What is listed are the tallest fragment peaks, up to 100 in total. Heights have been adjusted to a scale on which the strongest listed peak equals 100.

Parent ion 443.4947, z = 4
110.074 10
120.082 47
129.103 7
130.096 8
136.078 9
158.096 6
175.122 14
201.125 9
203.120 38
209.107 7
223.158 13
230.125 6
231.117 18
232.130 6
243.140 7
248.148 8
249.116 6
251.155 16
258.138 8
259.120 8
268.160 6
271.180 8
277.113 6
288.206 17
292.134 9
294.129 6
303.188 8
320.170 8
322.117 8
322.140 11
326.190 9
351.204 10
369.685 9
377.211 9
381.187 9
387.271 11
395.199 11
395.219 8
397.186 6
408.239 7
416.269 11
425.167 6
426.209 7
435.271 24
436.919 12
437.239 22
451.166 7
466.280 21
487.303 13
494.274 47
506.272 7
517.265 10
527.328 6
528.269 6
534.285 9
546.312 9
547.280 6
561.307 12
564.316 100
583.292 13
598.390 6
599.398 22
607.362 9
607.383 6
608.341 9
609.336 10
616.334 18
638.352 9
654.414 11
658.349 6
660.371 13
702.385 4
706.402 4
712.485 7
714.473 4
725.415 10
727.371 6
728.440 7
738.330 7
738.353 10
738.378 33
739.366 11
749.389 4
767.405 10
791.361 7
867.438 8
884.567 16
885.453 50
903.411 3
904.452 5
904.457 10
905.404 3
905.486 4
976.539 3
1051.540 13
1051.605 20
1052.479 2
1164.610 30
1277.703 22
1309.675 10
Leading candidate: HISGVILFHETVYQK (99%)
Modified residues: none | Molecular formula: C83H127N21O22 | Monoisotopic mass: 1769.9465 Da | Cleavages seen: 8 of 14 | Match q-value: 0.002 | Precursor neutral mass: 1769.950 Da | Stretches of unproven order: H1-I2, S3-G4, T11-K15
Labelled peaks: 638.352 -> y5+ | 767.405 -> y6+ | 904.452 -> y7+ | 1051.540 -> y8+ | 1164.610 -> y9+ | 1277.703 -> y10+ | 251.155 -> b2+ | 395.199 -> b4+ | 494.274 -> b5+ | 607.362 -> b6+ | 129.103 -> y1-H2O+ | 749.389 -> y6-H2O+ | 517.265 -> y8-H2O++ | 320.170 -> b3-H2O+ | 658.349 -> b12-H2O++ | 223.158 -> a2+ | 466.280 -> a5+ | 110.074 -> Imm-H | 120.082 -> Imm-F | 136.078 -> Imm-Y

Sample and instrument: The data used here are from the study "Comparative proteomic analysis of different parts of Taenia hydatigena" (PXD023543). The sample analysed here came from Taenia hydatigena. Cyst parts ground in liquid nitrogen with protease inhibitors, centrifuged, filtered; SDS-PAGE, gel bands in-gel digested; nanoLC-MS/MS on LTQ Orbitrap Velos, DDA top 8, HCD; Mascot search against Taenia solium database, iBAQ label-free quantification. The proteins had been digested by trypsin.